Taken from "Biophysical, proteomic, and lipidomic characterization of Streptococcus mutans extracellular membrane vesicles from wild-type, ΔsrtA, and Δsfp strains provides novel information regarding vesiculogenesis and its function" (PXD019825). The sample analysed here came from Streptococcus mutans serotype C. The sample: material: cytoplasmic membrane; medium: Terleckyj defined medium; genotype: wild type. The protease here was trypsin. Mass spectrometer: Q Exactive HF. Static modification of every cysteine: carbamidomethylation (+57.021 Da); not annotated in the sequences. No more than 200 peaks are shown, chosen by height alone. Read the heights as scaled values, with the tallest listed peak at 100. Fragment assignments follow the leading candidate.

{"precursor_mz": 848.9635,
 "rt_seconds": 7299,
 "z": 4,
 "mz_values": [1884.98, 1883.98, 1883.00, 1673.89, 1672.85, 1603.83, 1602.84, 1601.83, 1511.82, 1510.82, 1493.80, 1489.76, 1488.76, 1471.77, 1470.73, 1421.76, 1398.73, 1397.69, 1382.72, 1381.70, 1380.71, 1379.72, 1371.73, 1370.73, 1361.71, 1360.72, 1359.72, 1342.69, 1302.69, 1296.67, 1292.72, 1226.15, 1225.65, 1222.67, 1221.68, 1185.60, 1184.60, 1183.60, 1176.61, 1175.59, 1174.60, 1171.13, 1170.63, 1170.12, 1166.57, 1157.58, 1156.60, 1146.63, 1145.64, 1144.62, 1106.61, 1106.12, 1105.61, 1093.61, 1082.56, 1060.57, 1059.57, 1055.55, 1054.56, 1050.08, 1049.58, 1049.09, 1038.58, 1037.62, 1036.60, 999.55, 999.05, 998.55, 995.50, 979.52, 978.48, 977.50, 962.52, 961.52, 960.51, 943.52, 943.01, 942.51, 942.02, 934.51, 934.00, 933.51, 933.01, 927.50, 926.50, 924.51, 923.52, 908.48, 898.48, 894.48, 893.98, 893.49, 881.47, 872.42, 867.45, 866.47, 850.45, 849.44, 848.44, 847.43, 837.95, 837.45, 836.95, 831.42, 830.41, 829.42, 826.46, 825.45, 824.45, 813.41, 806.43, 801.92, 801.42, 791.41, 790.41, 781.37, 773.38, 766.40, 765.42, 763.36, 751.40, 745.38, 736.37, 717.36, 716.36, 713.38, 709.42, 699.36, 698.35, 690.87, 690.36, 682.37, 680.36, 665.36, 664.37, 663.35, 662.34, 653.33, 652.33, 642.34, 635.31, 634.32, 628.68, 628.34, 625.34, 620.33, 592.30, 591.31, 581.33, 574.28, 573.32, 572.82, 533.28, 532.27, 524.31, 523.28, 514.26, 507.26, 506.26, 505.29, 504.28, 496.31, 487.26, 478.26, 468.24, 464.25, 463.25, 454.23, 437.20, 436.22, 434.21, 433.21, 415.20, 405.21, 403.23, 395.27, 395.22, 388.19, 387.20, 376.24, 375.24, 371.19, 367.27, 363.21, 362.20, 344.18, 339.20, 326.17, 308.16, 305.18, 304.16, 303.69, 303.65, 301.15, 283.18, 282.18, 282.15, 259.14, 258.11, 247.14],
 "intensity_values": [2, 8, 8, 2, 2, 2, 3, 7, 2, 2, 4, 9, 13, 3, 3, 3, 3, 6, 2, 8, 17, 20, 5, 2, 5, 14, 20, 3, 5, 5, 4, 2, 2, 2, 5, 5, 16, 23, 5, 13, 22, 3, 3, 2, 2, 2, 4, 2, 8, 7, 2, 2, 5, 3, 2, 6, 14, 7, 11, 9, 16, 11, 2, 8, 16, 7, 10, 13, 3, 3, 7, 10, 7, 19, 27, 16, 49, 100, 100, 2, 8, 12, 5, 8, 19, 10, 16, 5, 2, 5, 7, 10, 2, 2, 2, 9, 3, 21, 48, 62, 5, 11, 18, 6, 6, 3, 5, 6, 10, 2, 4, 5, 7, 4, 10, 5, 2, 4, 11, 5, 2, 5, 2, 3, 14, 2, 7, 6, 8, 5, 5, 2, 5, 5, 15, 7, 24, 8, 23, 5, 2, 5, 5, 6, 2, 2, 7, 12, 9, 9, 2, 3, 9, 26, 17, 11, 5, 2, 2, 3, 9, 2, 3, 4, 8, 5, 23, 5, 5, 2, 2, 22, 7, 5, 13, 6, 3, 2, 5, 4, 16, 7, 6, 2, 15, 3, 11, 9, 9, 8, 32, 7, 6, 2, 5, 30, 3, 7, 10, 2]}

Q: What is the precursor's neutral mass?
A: In daltons, 3391.825, from (m/z − 1.00728) × 4.

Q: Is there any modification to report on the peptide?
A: None.

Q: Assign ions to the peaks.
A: y(3)+ = 305.18, y(4)+ = 362.20, y(5)+ = 463.25, y(6)+ = 591.31, y(7)+ = 662.34, y(8)+ = 790.41, y(10)+ = 960.51, y(11)+ = 1059.57, y(12)+ = 1174.60, y(13)+ = 1302.69, y(14)+ = 1359.72, y(14)++ = 680.36, y(15)+ = 1488.76, y(16)+ = 1601.83, y(16)++ = 801.42, y(17)+ = 1672.85, y(17)++ = 836.95, y(18)++ = 893.49, y(19)+ = 1883.00, y(19)++ = 942.02, y(19)+++ = 628.34, y(20)++ = 998.55, y(21)++ = 1049.09, y(22)++ = 1105.61, y(23)++ = 1170.12, b(3)+ = 304.16, b(4)+ = 403.23, b(5)+ = 532.27, b(7)+ = 716.36, b(8)+ = 813.41, b(9)+ = 926.50, b(10)+ = 1054.56, b(11)+ = 1183.60, b(12)+ = 1296.67, b(14)+ = 1510.82, y(6)-NH3+ = 574.28, y(8)-NH3+ = 773.38, y(9)-H2O+ = 829.42, y(9)-NH3+ = 830.41, y(12)-H2O+ = 1156.60, y(12)-NH3+ = 1157.58, y(14)-NH3+ = 1342.69, y(15)-H2O+ = 1470.73, y(15)-NH3++ = 736.37, y(19)-H2O++ = 933.01, y(19)-NH3++ = 933.51, y(24)-NH3++ = 1225.65, b(5)-H2O+ = 514.26, b(7)-H2O+ = 698.35, b(9)-H2O+ = 908.48, b(11)-NH3+ = 1166.57, b(13)-H2O+ = 1379.72, b(14)-NH3+ = 1493.80, a(4)+ = 375.24, a(5)+ = 504.28, internal FV = 247.14, internal QE = 258.11, internal PLA = 282.18, internal GKD = 301.15, internal VEP-H2O = 308.16, internal VEP = 326.17, internal PIQ = 339.20, internal ELT = 344.18, internal IQE = 371.19, internal GFVE = 433.21, internal PIQE = 468.24, internal PLALE = 524.31, internal PIQEL = 581.33, internal PSPIQE = 652.33, internal PLA M+1 = 283.18, y(4)+ M+1 = 363.21, a(4)+ M+1 = 376.24, internal GFVE M+1 = 434.21, y(5)+ M+1 = 464.25, b(5)+ M+1 = 533.28, y(19)+++ M+1 = 628.68, internal PSPIQE M+1 = 653.33, y(7)+ M+1 = 663.35, b(7)-H2O+ M+1 = 699.36, b(7)+ M+1 = 717.36, y(8)+ M+1 = 791.41, y(16)++ M+1 = 801.92, y(9)-NH3+ M+1 = 831.42, y(17)++ M+1 = 837.45, y(17)++ M+2 = 837.95, b(9)+ M+1 = 927.50, y(19)++ M+1 = 942.51, y(19)++ M+2 = 943.01, y(19)++ M+3 = 943.52, y(10)+ M+1 = 961.52, y(10)+ M+2 = 962.52, y(20)++ M+1 = 999.05, y(20)++ M+2 = 999.55, y(21)++ M+1 = 1049.58, y(21)++ M+2 = 1050.08, y(22)++ M+1 = 1106.12, y(23)++ M+1 = 1170.63, y(23)++ M+2 = 1171.13, y(12)+ M+1 = 1175.59, b(11)+ M+1 = 1184.60, b(11)+ M+2 = 1185.60, y(24)-NH3++ M+1 = 1226.15, y(14)+ M+1 = 1360.72, b(13)-H2O+ M+1 = 1380.71, y(15)+ M+1 = 1489.76, b(14)+ M+1 = 1511.82, y(16)+ M+1 = 1602.84, y(16)+ M+2 = 1603.83, y(19)+ M+1 = 1883.98, y(19)+ M+2 = 1884.98

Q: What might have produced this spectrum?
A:
1) VGFVEPSPIQELTIPLALEGKDVIGQAQTGTGK (99%)

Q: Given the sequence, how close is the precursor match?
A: The m/z calculates to 848.9632, so the error is +0.3 ppm.

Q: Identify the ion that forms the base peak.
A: m/z 942.02 corresponds to y(19)++, i.e. the last 19 residues (PLALEGKDVIGQAQTGTGK), charge 2+.